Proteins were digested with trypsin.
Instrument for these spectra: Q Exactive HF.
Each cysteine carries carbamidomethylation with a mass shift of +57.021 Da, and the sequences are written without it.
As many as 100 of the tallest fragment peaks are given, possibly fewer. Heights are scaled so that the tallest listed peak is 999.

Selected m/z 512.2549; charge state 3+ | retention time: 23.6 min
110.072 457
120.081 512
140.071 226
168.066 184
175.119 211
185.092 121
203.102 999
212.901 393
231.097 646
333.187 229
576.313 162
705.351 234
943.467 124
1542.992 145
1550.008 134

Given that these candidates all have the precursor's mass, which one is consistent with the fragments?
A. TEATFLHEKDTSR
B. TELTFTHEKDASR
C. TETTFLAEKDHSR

B
In terms of matched b and y ions, the counts are 2 for A, 6 for B and 2 for C.

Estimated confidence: very strong, 99%
Assigned peaks: H immonium at 110.072; F immonium at 120.081; y1 at 175.119; a2 at 203.102; b2 at 231.097; y3 at 333.187; y5 at 576.313; y6 at 705.351; y8 at 943.467